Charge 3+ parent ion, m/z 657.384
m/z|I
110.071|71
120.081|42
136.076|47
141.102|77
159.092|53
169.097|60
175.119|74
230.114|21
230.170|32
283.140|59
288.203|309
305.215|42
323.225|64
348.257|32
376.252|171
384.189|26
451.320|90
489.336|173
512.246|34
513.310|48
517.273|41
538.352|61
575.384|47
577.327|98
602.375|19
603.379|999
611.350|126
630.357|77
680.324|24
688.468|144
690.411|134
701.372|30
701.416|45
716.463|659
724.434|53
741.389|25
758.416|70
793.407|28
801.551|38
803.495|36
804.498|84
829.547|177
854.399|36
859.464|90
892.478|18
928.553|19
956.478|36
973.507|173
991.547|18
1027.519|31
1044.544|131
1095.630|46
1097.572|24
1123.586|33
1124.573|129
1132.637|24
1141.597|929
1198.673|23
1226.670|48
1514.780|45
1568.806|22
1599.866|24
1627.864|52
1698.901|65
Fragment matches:
603.38: b3
1141.60: y10
716.46: b4
288.20: y2
829.55: b5
489.34: b2
973.51: y8
376.25: b1
688.47: a4
1044.54: y9
1124.57: y10-NH3
859.46: y7
141.10: internal PA-CO
630.36: y5
175.12: y1
758.42: y6
169.10: internal PA
283.14: internal PAN
575.38: a3
305.22: cleaved tag
517.27: y4
801.55: a5
956.48: y8-NH3
512.25: internal PANTQ
1123.59: y10-H2O
348.26: a1
1027.52: y9-NH3
384.19: internal PANT
741.39: y6-NH3
230.11: internal TQ
Possible sequences:
- [+304.2071]-AINLLPANTQINDIR [almost certain, 99%]
PTMs: a TMTpro tag on the N-terminus
Chemical formula: C80[13C]7H149N23[15N]2O26
Monoisotopic mass: 1969.1281 Da
Bonds covered: 13 of 14
Precursor neutral mass: 1969.130 Da
Order not fixed by the main ion series: N12-D13

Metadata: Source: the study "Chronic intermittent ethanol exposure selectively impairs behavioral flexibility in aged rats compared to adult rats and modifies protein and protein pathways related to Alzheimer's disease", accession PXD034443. Taxonomy: Rattus norvegicus. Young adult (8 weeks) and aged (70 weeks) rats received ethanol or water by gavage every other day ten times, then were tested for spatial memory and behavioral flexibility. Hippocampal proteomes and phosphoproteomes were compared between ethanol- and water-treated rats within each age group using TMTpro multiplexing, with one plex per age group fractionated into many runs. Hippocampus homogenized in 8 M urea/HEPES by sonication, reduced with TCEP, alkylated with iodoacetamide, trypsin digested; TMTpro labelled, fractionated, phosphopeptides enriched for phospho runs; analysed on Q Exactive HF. Sample details: material: hippocampus; time: young adult (8 weeks old at start); tmt mix: ethanol gavage and water gavage rats; fraction: 11. Digestion: trypsin. What were the spectra measured on? Q Exactive HF.